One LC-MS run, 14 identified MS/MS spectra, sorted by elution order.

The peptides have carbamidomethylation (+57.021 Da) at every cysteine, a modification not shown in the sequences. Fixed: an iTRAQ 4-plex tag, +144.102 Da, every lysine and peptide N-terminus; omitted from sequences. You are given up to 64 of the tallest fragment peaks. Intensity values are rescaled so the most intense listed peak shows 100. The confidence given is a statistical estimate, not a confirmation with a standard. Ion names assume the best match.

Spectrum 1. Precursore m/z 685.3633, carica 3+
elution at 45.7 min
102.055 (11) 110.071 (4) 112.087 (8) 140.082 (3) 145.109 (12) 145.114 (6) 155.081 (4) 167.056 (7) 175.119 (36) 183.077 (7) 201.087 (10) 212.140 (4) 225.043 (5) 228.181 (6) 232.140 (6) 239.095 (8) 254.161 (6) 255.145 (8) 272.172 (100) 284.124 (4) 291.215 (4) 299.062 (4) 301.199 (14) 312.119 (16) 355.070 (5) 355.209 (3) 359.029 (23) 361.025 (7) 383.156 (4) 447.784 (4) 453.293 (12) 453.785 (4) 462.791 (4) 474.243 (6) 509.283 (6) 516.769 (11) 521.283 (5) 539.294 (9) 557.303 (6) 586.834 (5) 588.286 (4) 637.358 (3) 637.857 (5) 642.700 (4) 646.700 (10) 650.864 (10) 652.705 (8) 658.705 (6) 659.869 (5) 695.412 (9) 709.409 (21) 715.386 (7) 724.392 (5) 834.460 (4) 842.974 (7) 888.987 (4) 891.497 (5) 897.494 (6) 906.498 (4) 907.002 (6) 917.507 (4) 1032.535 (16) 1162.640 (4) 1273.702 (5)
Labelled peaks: y2 272.172 | y1 175.119 | b9(2+) 709.409 | b7 1032.535 | tag ion 145.109 | b7(2+) 516.769 | y5-98 539.294 | parent-98(3+) 652.705 | y2-17 255.145 | imm R-17 112.087 | b12-98(2+) 842.974 | b3 474.243 | y2-18 254.161 | b1 232.140 | b13-98(2+) 891.497 | b4 588.286 | y7-98(2+) 462.791 | b6 917.507 | y3-98 355.209
Match: SNQNGKDLKPST[Phospho]PR
Reliability: probable, 95%
Calculated monoisotopic mass: 2053.0683 Da | Mass error: -0.1 ppm | Share of listed intensity explained: 48% | Cleavages seen: 8 of 13 | Source protein: Nucleophosmin (Npm1, Q61937) | Stretches of unproven order: N2-Q3, G5-K6, L8-K9, P10-T12

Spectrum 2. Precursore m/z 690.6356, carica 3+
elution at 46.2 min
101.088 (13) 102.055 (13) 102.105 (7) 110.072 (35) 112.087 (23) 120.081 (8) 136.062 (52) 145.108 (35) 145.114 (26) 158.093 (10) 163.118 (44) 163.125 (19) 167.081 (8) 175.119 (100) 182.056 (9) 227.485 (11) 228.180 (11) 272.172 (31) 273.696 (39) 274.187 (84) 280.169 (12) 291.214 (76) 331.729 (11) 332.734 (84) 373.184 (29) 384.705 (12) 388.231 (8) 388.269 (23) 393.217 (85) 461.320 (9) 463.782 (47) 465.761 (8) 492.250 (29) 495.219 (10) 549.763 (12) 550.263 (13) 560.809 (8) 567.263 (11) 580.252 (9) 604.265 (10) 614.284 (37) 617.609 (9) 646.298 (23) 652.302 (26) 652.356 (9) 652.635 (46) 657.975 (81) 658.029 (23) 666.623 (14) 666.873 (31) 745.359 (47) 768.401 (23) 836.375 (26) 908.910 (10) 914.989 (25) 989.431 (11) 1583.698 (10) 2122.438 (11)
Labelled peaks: y1 175.119 | y6(2+) 393.217 | y2 274.187 | parent-98(3+) 657.975 | b5 745.359 | y10-98(2+) 614.284 | tag ion 145.108 | b5(2+) 373.184 | y8-98(2+) 492.250 | imm R-17 112.087 | y6-17 768.401 | y9-98(2+) 13C 550.263 | imm E 102.055 | y6-17(2+) 384.705 | y4(2+) 280.169 | y9-98(2+) 549.763 | b7 989.431 | b7(2+) 495.219 | y1-17 158.093
Match: EREADEDS[Phospho]EPEREVR
Reliability: secure, 98%
Calculated monoisotopic mass: 2068.8821 Da | Mass error: +1.4 ppm | Share of listed intensity explained: 43% | Cleavages seen: 6 of 14 | Source protein: Ubiquitin carboxyl-terminal hydrolase 39 (Usp39, Q3TIX9) | Stretches of unproven order: E1-D5, E6-D7, S8-E9, P10-E11, R12-E13

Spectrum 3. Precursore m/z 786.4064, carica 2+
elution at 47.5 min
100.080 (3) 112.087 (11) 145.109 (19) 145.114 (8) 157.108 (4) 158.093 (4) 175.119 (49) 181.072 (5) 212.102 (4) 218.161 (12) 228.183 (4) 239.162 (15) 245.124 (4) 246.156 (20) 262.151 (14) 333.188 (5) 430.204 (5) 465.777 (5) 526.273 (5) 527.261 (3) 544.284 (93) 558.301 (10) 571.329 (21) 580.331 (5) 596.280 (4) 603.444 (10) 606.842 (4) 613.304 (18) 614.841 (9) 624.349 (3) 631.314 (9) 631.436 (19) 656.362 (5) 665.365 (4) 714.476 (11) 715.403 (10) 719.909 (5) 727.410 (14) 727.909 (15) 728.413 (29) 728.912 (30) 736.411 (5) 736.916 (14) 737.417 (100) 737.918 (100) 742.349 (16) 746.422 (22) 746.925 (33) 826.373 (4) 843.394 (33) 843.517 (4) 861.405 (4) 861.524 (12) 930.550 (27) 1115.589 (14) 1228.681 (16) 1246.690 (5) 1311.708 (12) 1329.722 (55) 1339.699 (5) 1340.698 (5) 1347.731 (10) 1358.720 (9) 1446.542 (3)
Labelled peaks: parent-98(2+) 737.417 | parent-98(2+) 13C 737.918 | y5 544.284 | y1 175.119 | y8-98 843.394 | b6-98 930.550 | b8-98(2+) 571.329 | b1 246.156 | b3 631.436 | tag ion 145.109 | y6-98 613.304 | y10-98 1228.681 | y7-98 742.349 | y9-98 1115.589 | y2 262.151 | b5 861.524 | a1 218.161 | imm R-17 112.087 | b4-18 714.476 | a3 603.444 | y9-98(2+) 558.301 | y10-98(2+) 614.841 | y3 333.188 | y4-17 430.204 | y5-18 526.273 | b6-98(2+) 465.777 | b9-98(2+) 606.842 | internal-PN 212.102 | y1-18 157.108 | b5-18 843.517 | y1-17 158.093 | y2-17 245.124 | y5-17 527.261
Match: TLKTES[Phospho]PNASR
Reliability: secure, 99%
Calculated monoisotopic mass: 1570.7960 Da | Mass error: +1.4 ppm | Share of listed intensity explained: 66% | Cleavages seen: 7 of 10 | Source protein: Bridge-like lipid transfer protein family member 1 (Bltp1, A2AAE1) | Stretches of unproven order: L2-K3, T4-E5, P7-N8

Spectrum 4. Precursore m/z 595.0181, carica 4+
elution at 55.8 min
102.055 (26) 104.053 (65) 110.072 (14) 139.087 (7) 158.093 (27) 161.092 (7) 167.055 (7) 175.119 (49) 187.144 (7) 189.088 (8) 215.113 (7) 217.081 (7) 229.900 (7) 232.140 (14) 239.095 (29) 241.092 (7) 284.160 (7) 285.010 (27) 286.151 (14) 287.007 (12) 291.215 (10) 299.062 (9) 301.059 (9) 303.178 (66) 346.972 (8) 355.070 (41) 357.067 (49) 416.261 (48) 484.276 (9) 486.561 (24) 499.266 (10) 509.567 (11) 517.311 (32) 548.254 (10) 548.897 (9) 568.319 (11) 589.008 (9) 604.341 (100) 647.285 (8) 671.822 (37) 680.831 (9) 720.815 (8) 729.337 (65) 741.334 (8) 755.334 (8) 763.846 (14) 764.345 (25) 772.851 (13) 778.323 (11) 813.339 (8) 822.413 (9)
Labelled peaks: y6 604.341 | y3 303.178 | b11-98(2+) 729.337 | imm M 104.053 | y1 175.119 | y4 416.261 | b10-98(2+) 671.822 | y5 517.311 | y1-17 158.093 | imm E 102.055 | imm H 110.072 | y2 232.140 | y3-17 286.151 | b12-98(2+) 772.851 | b11(2+) 778.323 | b7(2+) 548.254 | b7-98(2+) 499.266 | b3-98 484.276 | y8 822.413 | internal-ST 189.088 | b10(2+) 720.815 | b9-18(2+) 647.285 | b12-17(2+) 813.339 | internal-ES 217.081 | internal-ST-28 161.092 | y2-17 215.113
Match: RNS[Phospho]YRGHESEDSMSTLAGR
Reliability: probable, 95%
Calculated monoisotopic mass: 2376.0400 Da | Mass error: +1.4 ppm | Share of listed intensity explained: 65% | Cleavages seen: 9 of 18 | Source protein: Neogenin (Neo1, P97798) | Stretches of unproven order: R1-H7, E8-E10, S12-M13

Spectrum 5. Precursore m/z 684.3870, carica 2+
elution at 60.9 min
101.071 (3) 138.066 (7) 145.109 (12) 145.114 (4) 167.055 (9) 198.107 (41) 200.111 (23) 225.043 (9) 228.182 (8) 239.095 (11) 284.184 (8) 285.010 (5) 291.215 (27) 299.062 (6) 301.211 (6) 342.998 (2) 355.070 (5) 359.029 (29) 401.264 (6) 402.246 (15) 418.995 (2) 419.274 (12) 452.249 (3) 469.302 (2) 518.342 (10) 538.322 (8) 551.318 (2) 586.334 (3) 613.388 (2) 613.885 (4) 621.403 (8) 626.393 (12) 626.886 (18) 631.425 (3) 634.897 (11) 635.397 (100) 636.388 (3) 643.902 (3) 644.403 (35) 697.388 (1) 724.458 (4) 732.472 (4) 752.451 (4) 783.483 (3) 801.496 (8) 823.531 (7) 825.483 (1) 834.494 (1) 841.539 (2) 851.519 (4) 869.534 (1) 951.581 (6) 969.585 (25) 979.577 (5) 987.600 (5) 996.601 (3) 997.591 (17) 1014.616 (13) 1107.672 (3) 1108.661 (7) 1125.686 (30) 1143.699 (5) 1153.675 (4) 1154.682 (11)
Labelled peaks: parent-98(2+) 635.397 | y1 291.215 | y8-98 969.585 | y2-17 402.246 | tag ion 145.109 | y2 419.274 | y3 518.342 | b4-98 538.322 | y6-98 801.496 | b1 301.211 | y2-18 401.264 | b8-98 979.577 | y5 732.472 | b7-98 851.519 | b6-98 752.451 | imm Q 101.071 | y4 631.425 | b3 469.302
Match: RPAS[Phospho]TLVQK
Reliability: secure, 98%
Calculated monoisotopic mass: 1366.7577 Da | Mass error: +1.3 ppm | Share of listed intensity explained: 39% | Cleavages seen: 7 of 8 | Source protein: Sphingosine kinase 1 (Sphk1, Q8CI15) | Stretches of unproven order: P2-A3

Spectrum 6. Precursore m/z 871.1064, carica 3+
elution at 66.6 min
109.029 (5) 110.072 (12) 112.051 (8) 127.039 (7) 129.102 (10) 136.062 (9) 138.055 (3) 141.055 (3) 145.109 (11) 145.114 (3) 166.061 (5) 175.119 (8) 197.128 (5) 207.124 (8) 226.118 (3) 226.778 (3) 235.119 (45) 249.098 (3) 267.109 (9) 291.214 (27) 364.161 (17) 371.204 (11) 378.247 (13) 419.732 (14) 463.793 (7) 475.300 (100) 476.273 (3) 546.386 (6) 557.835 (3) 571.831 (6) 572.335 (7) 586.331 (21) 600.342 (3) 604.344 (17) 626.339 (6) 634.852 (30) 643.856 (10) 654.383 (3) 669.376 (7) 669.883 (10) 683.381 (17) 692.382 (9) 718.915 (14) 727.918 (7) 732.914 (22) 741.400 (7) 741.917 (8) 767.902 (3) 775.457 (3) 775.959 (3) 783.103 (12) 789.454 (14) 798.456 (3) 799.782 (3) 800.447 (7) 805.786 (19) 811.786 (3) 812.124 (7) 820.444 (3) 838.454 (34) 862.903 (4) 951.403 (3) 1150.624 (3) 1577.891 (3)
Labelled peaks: y3 475.300 | internal-PH 235.119 | y6 838.454 | y1 291.214 | y4-18 586.331 | y4 604.344 | internal-PHE 364.161 | y6(2+) 419.732 | y2 378.247 | imm H 110.072 | tag ion 145.109 | y5(2+) 371.204 | internal-HE 267.109 | internal-PH-28 207.124 | b8-98(2+) 13C 572.335 | y5 741.400 | b6-98(2+) 463.793 | b8-98(2+) 571.831 | internal-PV 197.128 | b5-98 654.383 | internal-HE-18 249.098 | y6-18 820.444 | b9-98(2+) 600.342 | y7(2+) 476.273
Match: VRANS[Phospho]KSEGS[Phospho]PVLPHEPSK
Reliability: probable, 95%
Calculated monoisotopic mass: 2610.2934 Da | Mass error: +1.5 ppm | Share of listed intensity explained: 56% | Cleavages seen: 7 of 18 | Source protein: Traf2 and NCK-interacting protein kinase (Tnik, P83510) | Stretches of unproven order: V1-V12

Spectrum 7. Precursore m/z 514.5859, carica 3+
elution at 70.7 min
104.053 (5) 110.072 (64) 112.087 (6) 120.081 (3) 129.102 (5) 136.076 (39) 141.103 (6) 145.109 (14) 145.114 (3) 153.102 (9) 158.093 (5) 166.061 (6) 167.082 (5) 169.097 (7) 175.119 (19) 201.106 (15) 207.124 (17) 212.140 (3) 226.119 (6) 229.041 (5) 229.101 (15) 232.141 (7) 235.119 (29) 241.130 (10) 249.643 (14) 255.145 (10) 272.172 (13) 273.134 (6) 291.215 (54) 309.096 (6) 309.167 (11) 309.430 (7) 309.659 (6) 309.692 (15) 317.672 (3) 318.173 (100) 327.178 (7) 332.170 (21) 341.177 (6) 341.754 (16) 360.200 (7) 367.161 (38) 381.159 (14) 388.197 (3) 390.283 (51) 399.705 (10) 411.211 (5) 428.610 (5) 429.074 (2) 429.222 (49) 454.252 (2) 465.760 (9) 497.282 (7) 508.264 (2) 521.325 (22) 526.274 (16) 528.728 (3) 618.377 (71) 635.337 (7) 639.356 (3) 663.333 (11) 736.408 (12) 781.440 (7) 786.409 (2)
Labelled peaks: y4 618.377 | imm H 110.072 | y1 291.215 | y2 390.283 | b3-98 429.222 | imm Y 136.076 | internal-PH 235.119 | y3 521.325 | b5-98(2+) 332.170 | internal-PH-28 207.124 | b4-98 526.274 | y4(2+) 309.692 | internal-PM 229.101 | internal-PM-28 201.106 | b5(2+) 381.159 | tag ion 145.109 | b5-98 663.333 | b1 232.141 | y5 781.440 | b2 360.200 | imm M 104.053
Match: SQS[Phospho]PHYPMVK
Reliability: secure, 99%
Calculated monoisotopic mass: 1540.7353 Da | Mass error: +0.4 ppm | Share of listed intensity explained: 57% | Cleavages seen: 7 of 9 | Source protein: Smad nuclear-interacting protein 1 (Snip1, Q8BIZ6) | Stretches of unproven order: S3-H5

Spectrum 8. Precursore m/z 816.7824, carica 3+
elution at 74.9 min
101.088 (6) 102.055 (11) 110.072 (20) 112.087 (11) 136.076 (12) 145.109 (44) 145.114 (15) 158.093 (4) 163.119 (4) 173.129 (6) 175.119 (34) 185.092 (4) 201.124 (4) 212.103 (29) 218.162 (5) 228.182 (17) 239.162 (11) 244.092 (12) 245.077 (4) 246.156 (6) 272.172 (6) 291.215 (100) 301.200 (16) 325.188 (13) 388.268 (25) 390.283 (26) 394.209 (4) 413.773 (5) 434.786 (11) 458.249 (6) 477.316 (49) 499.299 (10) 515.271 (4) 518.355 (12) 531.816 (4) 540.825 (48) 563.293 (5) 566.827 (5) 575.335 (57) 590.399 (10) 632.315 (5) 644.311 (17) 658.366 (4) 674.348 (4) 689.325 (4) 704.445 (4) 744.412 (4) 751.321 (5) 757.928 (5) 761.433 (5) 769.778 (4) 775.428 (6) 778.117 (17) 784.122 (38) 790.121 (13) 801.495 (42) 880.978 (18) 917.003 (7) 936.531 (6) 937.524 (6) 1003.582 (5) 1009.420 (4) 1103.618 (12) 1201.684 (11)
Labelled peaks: y1 291.215 | b8-98(2+) 575.335 | y3 477.316 | b7(2+) 540.825 | tag ion 145.109 | y6 801.495 | parent-98(3+) 784.122 | internal-PN 212.103 | y2 390.283 | b14-98(2+) 880.978 | internal-PNI 325.188 | b2 518.355 | b5(2+) 434.786 | y3(2+) 239.162 | y10 1201.684 | imm R-17 112.087 | y4 590.399 | y16-98(2+) 917.003 | b12-98(2+) 775.428 | internal-IS-28 173.129 | b1 246.156 | b15-98(2+) 937.524 | a1 218.162 | internal-PPRPD 563.293 | y8 1003.582 | b7-18(2+) 531.816 | y5 704.445 | internal-IS 201.124
Match: TKPPRPDS[Phospho]PTTTPNISVK
Reliability: secure, 99%
Calculated monoisotopic mass: 2447.3151 Da | Mass error: +4.2 ppm | Share of listed intensity explained: 64% | Cleavages seen: 12 of 17 | Source protein: ETS-related transcription factor Elf-1 (Elf1, Q60775) | Stretches of unproven order: P3-R5, P6-D7, P9-T10

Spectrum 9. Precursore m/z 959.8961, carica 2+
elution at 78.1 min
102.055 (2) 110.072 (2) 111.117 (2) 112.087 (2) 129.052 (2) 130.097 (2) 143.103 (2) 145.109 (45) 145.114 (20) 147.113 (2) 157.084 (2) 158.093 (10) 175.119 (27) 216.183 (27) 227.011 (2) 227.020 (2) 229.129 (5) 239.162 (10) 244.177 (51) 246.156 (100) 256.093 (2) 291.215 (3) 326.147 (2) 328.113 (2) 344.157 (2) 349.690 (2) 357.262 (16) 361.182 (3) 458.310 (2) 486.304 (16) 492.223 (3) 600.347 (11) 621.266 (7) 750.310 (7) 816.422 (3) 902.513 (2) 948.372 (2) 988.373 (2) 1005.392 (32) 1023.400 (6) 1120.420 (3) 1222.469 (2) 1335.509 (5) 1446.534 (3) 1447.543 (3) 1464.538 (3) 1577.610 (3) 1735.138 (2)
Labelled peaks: y2 246.156 | b1 244.177 | tag ion 145.109 | y9-98 1005.392 | y1 175.119 | a1 216.183 | b2 357.262 | b3 486.304 | b4 600.347 | y1-17 158.093 | y5 621.266 | y6 750.310 | y2-17 229.129 | y12-98 1335.509 | b6 816.422 | y3 361.182 | y10-98 1120.420 | y4 492.223 | imm R-17 112.087 | a3 458.310 | imm E 102.055 | y3-17 344.157 | y8-98 948.372
Match: VIENTDGS[Phospho]EEEMDAR
Reliability: secure, 98%
Calculated monoisotopic mass: 1917.7785 Da | Mass error: -0.4 ppm | Share of listed intensity explained: 82% | Cleavages seen: 11 of 14 | Source protein: Myosin-11 (Myh11, O08638) | Stretches of unproven order: T5-D6, G7-E9

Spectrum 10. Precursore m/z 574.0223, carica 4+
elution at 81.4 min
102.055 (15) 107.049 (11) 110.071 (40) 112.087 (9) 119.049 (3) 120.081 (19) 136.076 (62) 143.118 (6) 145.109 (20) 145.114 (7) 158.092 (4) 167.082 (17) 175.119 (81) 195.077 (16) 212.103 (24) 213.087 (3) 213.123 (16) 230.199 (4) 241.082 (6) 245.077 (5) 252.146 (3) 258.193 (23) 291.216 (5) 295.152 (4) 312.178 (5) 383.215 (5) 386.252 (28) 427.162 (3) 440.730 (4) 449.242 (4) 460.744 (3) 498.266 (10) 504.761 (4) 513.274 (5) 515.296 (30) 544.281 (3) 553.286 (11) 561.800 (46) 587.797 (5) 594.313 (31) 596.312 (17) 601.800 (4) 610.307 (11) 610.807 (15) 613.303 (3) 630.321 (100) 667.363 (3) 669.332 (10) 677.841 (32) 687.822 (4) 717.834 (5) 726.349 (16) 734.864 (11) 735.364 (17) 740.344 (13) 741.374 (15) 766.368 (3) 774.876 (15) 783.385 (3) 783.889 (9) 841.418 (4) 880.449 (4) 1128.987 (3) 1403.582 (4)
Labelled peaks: b4 630.321 | y1 175.119 | imm Y 136.076 | y9(2+) 561.800 | imm H 110.071 | y11-98(2+) 677.841 | y5 594.313 | b3 515.296 | b2 386.252 | internal-PN 212.103 | b1 258.193 | tag ion 145.109 | imm F 120.081 | y10-98(2+) 596.312 | y12-98(2+) 13C 735.364 | y6 741.374 | imm E 102.055 | y12-98(2+) 734.864 | y9-17(2+) 553.286 | b3-17 498.266 | imm R-17 112.087 | y3 383.215 | y8(2+) 513.274 | internal-ED 245.077 | y2 312.178 | y1-17 158.092 | y7(2+) 449.242 | y8-17(2+) 504.761 | y2-17 295.152 | y7-17 880.449 | a1 230.199 | b6 841.418 | y7-17(2+) 440.730 | internal-DP 213.087 | y13-98(2+) 783.385
Match: LQEDPNYS[Phospho]PQRFPNAHR
Reliability: secure, 99%
Calculated monoisotopic mass: 2292.0559 Da | Mass error: +1.8 ppm | Share of listed intensity explained: 76% | Cleavages seen: 13 of 16 | Source protein: Large proline-rich protein BAG6 (Bag6, Q9Z1R2) | Stretches of unproven order: P5-N6, Y7-S8, P13-N14

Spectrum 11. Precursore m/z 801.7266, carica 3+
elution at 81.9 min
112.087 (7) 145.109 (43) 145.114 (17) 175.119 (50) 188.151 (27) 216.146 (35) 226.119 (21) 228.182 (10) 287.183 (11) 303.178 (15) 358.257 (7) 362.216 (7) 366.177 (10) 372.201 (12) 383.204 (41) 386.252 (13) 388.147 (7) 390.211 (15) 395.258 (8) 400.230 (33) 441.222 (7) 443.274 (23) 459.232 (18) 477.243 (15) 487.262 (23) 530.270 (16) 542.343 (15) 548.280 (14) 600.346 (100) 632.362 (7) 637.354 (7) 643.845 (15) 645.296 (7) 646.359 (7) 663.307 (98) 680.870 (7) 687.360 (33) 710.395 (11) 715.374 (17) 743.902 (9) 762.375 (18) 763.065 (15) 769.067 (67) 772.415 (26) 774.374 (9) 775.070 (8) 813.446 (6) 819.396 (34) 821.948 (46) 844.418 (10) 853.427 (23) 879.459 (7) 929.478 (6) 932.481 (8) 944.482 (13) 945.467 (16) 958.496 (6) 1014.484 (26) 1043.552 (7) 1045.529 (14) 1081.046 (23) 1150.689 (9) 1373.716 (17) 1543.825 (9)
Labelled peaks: y5 600.346 | b6 663.307 | parent-98(3+) 769.067 | y1 175.119 | y14-98(2+) 821.948 | tag ion 145.109 | y3-17 383.204 | b1 216.146 | b8 819.396 | y11-98(2+) 687.360 | y3 400.230 | a1 188.151 | y9-98 1014.484 | y13-98(2+) 772.415 | y4 487.262 | b15-98(2+) 853.427 | internal-PQ 226.119 | b7 762.375 | b4-18 459.232 | y11-98 1373.716 | y6 715.374 | b5-18 530.270 | y8 945.467 | b3 390.211 | b4 477.243 | y10-98(2+) 643.845 | b2 303.178 | b5 548.280 | y19-98(2+) 1045.529 | b3-18 372.201 | y7 844.418 | y13-98 1543.825 | y12-98(2+) 743.902 | b9 932.481 | b12-98(2+) 680.870 | b11(2+) 646.359 | a3 362.216 | b6-18 645.296 | b11-18(2+) 637.354 | y15-98(2+) 879.459 | imm R-17 112.087 | y17-98(2+) 958.496
Match: ASSSADVGISKS[Phospho]TEDLSPQR
Reliability: secure, 98%
Calculated monoisotopic mass: 2402.1570 Da | Mass error: +0.4 ppm | Share of listed intensity explained: 81% | Cleavages seen: 17 of 19 | Source protein: Erbin (Erbin, Q80TH2) | Stretches of unproven order: S10-K11, P18-Q19

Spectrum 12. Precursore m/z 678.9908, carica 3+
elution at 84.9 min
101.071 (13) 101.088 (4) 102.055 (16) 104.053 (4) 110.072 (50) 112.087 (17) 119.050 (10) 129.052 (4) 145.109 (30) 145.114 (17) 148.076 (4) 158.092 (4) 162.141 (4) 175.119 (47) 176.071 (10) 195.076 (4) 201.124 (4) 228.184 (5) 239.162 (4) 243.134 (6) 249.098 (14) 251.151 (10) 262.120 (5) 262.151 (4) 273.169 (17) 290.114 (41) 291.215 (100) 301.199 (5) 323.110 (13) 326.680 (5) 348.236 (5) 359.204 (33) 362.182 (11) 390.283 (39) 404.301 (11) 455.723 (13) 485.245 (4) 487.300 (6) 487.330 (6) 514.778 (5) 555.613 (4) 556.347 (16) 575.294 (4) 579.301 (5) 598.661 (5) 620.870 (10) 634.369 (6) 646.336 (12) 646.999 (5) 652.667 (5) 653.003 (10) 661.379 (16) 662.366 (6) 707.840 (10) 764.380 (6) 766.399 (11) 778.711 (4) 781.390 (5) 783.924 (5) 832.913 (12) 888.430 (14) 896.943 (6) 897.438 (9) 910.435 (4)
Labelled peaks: imm H 110.072 | y1 175.119 | y3 359.204 | tag ion 145.109 | b1 273.169 | imm R-17 112.087 | imm E 102.055 | b6(2+) 455.723 | imm Q 101.071 | y15-98(2+) 832.913 | parent-98(3+) 646.336 | y13-98(2+) 707.840 | b5-17 764.380 | b5 781.390 | b4(2+) 326.680 | b6 910.435 | y2 262.151 | y1-17 158.092 | imm M 104.053 | y5-98 485.245
Match: QHLEEELMAARGS[Phospho]PSR
Reliability: secure, 98%
Calculated monoisotopic mass: 2033.9476 Da | Mass error: +1.5 ppm | Share of listed intensity explained: 39% | Cleavages seen: 7 of 15 | Source protein: Protein WWC2 (Wwc2, Q6NXJ0) | Stretches of unproven order: H2-E4, L7-S13

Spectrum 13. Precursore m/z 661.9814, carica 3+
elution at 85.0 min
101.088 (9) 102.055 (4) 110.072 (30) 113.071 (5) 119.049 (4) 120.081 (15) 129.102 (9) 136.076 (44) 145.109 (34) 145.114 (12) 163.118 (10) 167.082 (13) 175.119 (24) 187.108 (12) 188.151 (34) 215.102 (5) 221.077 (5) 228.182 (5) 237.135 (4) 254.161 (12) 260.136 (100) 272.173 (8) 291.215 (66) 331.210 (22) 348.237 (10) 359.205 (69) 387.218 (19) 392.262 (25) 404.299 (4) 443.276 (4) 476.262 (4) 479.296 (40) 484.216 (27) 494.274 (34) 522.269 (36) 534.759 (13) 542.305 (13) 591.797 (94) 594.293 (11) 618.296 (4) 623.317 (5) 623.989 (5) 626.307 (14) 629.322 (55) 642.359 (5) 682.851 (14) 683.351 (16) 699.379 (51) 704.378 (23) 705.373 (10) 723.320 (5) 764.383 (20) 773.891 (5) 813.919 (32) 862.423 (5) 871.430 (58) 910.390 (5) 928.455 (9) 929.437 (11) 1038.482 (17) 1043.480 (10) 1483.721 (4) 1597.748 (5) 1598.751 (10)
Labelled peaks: b1 260.136 | y9(2+) 591.797 | b2 359.205 | y1 291.215 | parent-98(3+) 629.322 | y5 699.379 | imm Y 136.076 | y3 479.296 | b3 522.269 | tag ion 145.109 | a3 494.274 | y13-98(2+) 813.919 | internal-PRDD 484.216 | y2 392.262 | b5-98 704.378 | a2 331.210 | y12-98(2+) 764.383 | b7-17 1038.482 | y11-98(2+) 13C 683.351 | y10-98(2+) 626.307 | y11-98(2+) 682.851 | y8-17(2+) 534.759 | internal-PR 254.161 | b9-98(2+) 594.293 | y7 929.437 | y4 642.359 | y11-17(2+) 723.320
Match: DVYLS[Phospho]PRDDGYSTK
Reliability: secure, 99%
Calculated monoisotopic mass: 1982.9230 Da | Mass error: -0.3 ppm | Share of listed intensity explained: 69% | Cleavages seen: 10 of 13 | Stretches of unproven order: L4-S5, P6-R7

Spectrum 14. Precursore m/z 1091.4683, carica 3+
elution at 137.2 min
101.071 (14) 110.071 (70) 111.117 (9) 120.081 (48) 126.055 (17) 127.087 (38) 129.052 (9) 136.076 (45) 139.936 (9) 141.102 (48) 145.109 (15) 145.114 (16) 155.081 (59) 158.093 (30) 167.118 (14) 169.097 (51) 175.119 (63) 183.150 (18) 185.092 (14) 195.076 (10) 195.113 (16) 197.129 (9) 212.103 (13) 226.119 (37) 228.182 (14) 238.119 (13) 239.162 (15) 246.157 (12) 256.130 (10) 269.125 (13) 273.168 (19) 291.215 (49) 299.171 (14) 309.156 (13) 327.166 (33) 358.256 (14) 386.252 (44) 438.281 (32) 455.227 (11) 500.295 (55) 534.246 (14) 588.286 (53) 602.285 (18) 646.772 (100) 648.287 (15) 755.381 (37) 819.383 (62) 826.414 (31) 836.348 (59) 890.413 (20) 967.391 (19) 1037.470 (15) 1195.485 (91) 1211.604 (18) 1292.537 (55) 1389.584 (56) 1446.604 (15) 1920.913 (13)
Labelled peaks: y11(2+) 646.772 | y10 1195.485 | y1 175.119 | b7 819.383 | y7 836.348 | internal-GP 155.081 | y12 1389.584 | y11 1292.537 | b4 500.295 | internal-PA 169.097 | internal-PA-28 141.102 | imm F 120.081 | b3 386.252 | internal-GP-28 127.087 | internal-PAG 226.119 | b7-64 755.381 | internal-PAGT 327.166 | b8-64 826.414 | y1-17 158.093 | b8 890.413 | y8 967.391 | b2 273.168 | internal-PP 195.113 | tag ion 145.109 | y5 648.287 | y13 1446.604 | y4 534.246 | a3 358.256 | imm Q 101.071 | internal-PP-28 167.118 | internal-AIN 299.171 | internal-PAGTQ 455.227
Match: GAINM[Oxidation]GDAFS[Phospho]PAPAGTQGPPPMMGMNMNNR
Reliability: secure, 99%
Calculated monoisotopic mass: 3271.3864 Da | Mass error: -1.0 ppm | Share of listed intensity explained: 69% | Cleavages seen: 14 of 29 | Source protein: Paraspeckle component 1 (Pspc1, Q8R326) | Stretches of unproven order: G1-A2, M5-D7, F9-Q17, P21-M22, G24-M25, M27-N29

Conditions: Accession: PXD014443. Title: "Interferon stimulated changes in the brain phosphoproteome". The sample is from Mus musculus. The sample: material: primary astrocytes; extract: singly phosphorylated peptides; fraction: 2. The proteins had been digested by trypsin. Instrument of acquisition: Q Exactive.